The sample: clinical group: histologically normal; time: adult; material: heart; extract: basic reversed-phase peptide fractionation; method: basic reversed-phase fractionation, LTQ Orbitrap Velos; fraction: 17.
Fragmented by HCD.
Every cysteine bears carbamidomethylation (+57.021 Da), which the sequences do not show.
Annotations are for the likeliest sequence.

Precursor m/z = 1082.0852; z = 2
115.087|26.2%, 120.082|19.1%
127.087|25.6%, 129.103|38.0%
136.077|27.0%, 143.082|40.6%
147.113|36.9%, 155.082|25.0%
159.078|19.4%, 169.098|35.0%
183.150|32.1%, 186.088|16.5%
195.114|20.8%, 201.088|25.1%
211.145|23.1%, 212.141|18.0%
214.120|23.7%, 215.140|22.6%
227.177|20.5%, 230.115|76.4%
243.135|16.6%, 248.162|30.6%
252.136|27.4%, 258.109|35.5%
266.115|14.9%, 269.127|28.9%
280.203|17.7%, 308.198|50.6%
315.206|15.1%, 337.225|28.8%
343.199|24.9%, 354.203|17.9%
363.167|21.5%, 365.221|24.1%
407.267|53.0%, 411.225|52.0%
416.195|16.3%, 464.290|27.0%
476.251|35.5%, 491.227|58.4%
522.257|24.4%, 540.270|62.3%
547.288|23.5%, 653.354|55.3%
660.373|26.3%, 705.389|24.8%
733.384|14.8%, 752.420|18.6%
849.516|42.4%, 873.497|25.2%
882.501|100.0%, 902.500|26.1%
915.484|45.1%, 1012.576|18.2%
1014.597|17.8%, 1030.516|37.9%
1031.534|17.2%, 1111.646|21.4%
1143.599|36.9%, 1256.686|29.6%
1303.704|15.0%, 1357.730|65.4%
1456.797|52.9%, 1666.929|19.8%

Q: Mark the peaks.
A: y1 (147.113), y2 (248.162), y3 (411.225), y4 (540.270), y5 (653.354), y6 (752.420), y7 (915.484), y8 (1030.516), y9 (1143.599), y10 (1256.686), y11 (1357.730), y12 (1456.797), y14 (1666.929), y15++ (882.501), b2 (143.082), b3 (214.120), y1-H2O (129.103), y4-H2O (522.257), y15-H2O++ (873.497), y16-NH3++ (902.500), a2 (115.087), int GP-CO (127.087), int GP (155.082), int PI-CO (183.150), int PP (195.114), int AE (201.088), int PI (211.145), int TL (215.140), int LL (227.177), int IE (243.135), int GPP (252.136), int AEG (258.109), int PPI (308.198), int GPPI (365.221), int PPIV (407.267), immonium Y (136.077)

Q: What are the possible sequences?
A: AAAEGPPIVTLLDYVIEYTK
Posterior probability: 99%

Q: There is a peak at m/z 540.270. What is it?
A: Ion: y4. m/z: 540.270. Corresponds to the last 4 residues (EYTK), charge 1+.

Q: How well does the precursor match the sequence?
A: Since the calculated m/z is 1082.0828, the error works out to +2.2 ppm.

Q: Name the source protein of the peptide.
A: Carnitine O-acetyltransferase (CRAT, P43155), residues 344 to 363.